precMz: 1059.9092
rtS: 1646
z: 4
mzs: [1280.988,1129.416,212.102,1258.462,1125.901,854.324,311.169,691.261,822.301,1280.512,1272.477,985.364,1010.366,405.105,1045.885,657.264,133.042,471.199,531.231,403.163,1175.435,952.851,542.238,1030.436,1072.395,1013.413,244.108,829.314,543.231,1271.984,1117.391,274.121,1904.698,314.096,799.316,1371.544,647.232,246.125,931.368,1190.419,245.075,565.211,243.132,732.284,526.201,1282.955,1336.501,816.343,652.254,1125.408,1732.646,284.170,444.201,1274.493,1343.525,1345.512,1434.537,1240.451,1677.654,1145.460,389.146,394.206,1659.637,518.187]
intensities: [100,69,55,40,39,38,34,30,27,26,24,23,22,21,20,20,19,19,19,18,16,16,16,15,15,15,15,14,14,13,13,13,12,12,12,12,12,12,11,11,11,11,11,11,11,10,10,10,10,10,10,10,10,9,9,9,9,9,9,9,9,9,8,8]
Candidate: GWNGQC[+57.0215]LDVDEC[+57.0215]LEPNVC[+57.0215]AN[+0.9840]GDC[+57.0215]SNLEGSYMC[+57.0215]SC[+57.0215]HK
Assignment confidence: confident
Modifications: carbamidomethylation on C6, carbamidomethylation on C12, carbamidomethylation on C18, deamidation on N20, carbamidomethylation on C23, carbamidomethylation on C32 and carbamidomethylation on C34
Formula: C168H254N50O65S7
Error: -1.8 ppm
Matched intensity: 88%
Bond coverage: 26 of 35
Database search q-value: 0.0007
Order not fixed by the main ion series: G1-W2, N3-Q5, C6-L7, P15-N16, G21-D22, C23-N25, H35-K36
Fragment matches: 284.170 = y2, 444.201 = y3, 531.231 = y4, 691.261 = y5, 822.301 = y6, 985.364 = y7, 1072.395 = y8, 1129.416 = y9, 565.211 = y9++, 1258.462 = y10, 1371.544 = y11, 1732.646 = y14, 1904.698 = y16, 952.851 = y16++, 1010.366 = y17++, 1045.885 = y18++, 1125.901 = y19++, 1175.435 = y20++, 1280.988 = y22++, 854.324 = y22+++, 1345.512 = y23++, 244.108 = b2, 543.231 = b5, 816.343 = b7, 931.368 = b8, 1030.436 = b9, 1145.460 = b10, 1274.493 = b11, 1434.537 = b12, 1240.451 = y10-H2O, 1117.391 = y19-NH3++, 1271.984 = y22-H2O++, 1272.477 = y22-NH3++, 1336.501 = y23-H2O++, 526.201 = b5-NH3, 799.316 = b7-NH3, 1013.413 = b9-NH3, 1659.637 = b14-NH3, 212.102 = int. PN, 243.132 = int. LE, 245.075 = int. DE, 246.125 = int. C[+57.0215]L-CO, 274.121 = int. C[+57.0215]L, 311.169 = int. PNV, 389.146 = int. C[+57.0215]LD, 403.163 = int. EC[+57.0215]L, 405.105 = int. DEC[+57.0215], 471.199 = int. PNVC[+57.0215], 518.187 = int. DEC[+57.0215]L, 542.238 = int. PNVC[+57.0215]A, 657.264 = int. PNVC[+57.0215]AN[+0.9840], 133.042 = immonium C(cam)

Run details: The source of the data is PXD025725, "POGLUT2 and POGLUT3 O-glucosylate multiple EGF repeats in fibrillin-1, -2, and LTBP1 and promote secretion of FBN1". Organism: Homo sapiens. Recorded for this sample: strain: HEK293T; material: recombinant protein purified from conditioned medium; genotype: wild type; protein: LTBP1. The protein sample was treated with trypsin for digestion. The measurements used Q Exactive as the mass spectrometer and HCD for fragmentation.